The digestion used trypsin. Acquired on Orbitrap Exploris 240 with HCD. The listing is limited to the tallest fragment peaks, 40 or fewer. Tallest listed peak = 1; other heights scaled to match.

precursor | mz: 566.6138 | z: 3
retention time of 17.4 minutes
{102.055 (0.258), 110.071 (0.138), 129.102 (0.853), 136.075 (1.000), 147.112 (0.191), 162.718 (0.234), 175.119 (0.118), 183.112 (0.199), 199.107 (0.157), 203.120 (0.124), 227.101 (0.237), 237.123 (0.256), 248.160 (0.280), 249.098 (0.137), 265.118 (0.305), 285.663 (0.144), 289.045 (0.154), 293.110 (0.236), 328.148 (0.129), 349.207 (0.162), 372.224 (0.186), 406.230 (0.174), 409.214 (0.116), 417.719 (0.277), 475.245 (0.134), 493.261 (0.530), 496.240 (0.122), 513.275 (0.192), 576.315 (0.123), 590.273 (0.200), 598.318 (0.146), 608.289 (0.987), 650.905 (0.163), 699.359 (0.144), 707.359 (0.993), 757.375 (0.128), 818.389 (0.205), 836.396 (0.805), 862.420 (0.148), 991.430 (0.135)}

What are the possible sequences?
KKDPETYEVDSGTTK
How sure: confident
Competing matches: none

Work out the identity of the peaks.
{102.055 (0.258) [imm(E)], 110.071 (0.138) [n/a], 129.102 (0.853) [b2^2], 136.075 (1.000) [imm(Y)], 147.112 (0.191) [y1], 162.718 (0.234) [n/a], 175.119 (0.118) [n/a], 183.112 (0.199) [n/a], 199.107 (0.157) [internal PE-28], 203.120 (0.124) [n/a], 227.101 (0.237) [internal PE], 237.123 (0.256) [internal TY-28], 248.160 (0.280) [y2], 249.098 (0.137) [n/a], 265.118 (0.305) [internal TY], 285.663 (0.144) [n/a], 289.045 (0.154) [n/a], 293.110 (0.236) [internal YE], 328.148 (0.129) [internal PET], 349.207 (0.162) [y3], 372.224 (0.186) [b3], 406.230 (0.174) [y4], 409.214 (0.116) [n/a], 417.719 (0.277) [n/a], 475.245 (0.134) [y5-18], 493.261 (0.530) [y5], 496.240 (0.122) [b8^2], 513.275 (0.192) [n/a], 576.315 (0.123) [n/a], 590.273 (0.200) [y6-18], 598.318 (0.146) [b5], 608.289 (0.987) [y6], 650.905 (0.163) [n/a], 699.359 (0.144) [b6], 707.359 (0.993) [y7], 757.375 (0.128) [n/a], 818.389 (0.205) [y8-18], 836.396 (0.805) [y8], 862.420 (0.148) [b7], 991.430 (0.135) [n/a]}

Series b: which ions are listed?
b2, b3, b5, b6, b7 and b8.

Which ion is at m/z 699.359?
For m/z 699.359, the assignment is b6: the first 6 residues (KKDPET), charge 1+.

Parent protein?
DNA-directed RNA polymerase I subunit RPA43 (POLR1F, Q3B726), residues 232 to 246.

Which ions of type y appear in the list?
y1, y2, y3, y4, y5, y6, y7 and y8.